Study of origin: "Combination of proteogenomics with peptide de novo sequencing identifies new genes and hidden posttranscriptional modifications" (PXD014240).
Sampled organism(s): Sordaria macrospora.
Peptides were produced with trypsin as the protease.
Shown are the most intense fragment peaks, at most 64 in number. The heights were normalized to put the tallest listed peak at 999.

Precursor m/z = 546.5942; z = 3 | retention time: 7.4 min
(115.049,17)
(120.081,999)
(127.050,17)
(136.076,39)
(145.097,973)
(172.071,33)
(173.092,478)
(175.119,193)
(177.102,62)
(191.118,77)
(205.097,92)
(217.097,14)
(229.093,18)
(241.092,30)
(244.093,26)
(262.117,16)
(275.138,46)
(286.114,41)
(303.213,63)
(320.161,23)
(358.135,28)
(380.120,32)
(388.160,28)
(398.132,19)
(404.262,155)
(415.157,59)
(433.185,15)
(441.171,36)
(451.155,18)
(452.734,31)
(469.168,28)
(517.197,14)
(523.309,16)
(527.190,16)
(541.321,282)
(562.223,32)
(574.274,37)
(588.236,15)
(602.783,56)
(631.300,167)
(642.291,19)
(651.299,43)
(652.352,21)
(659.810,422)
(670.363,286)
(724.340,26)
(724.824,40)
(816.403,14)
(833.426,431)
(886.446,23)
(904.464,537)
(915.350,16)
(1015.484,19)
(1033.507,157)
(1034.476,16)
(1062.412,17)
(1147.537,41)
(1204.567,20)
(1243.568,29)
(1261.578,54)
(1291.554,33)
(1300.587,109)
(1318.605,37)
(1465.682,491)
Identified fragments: y1 at 175.12, y2 at 303.21, y3 at 404.26, y4 at 541.32, y5 at 670.36, y6 at 833.43, y7 at 904.46, y7++ at 452.73, y8 at 1033.51, y9++ at 574.27, y10 at 1204.57, y10++ at 602.78, y11++ at 631.30, y12 at 1318.61, y12++ at 659.81, y13 at 1465.68, b2 at 173.09, b3 at 320.16, y4-H2O at 523.31, y5-H2O at 652.35, y6-NH3 at 816.40, y7-H2O at 886.45, y12-NH3++ at 651.30, y13-H2O++ at 724.34, y13-NH3++ at 724.82, b7-NH3 at 588.24, a2 at 145.10, int. GG at 115.05, int. GN at 172.07, int. FG-CO at 177.10, int. FG at 205.10, int. GGN at 229.09, int. NE at 244.09, int. FGG at 262.12, int. GGGN at 286.11, int. GGNE at 358.14, immonium F at 120.08, immonium Y at 136.08
Best hit: TAFGGGNEAYEHTKR
Confidence: 99%
Competing matches: n/a
PTMs: none
Chemical formula: C70H104N22O24
Calculated mass: 1636.7594 Da
Mass error: +0.8 ppm
Backbone bonds with an ion: 13 of 14
Taxon: Sordaria macrospora
Measured neutral mass: 1636.761 Da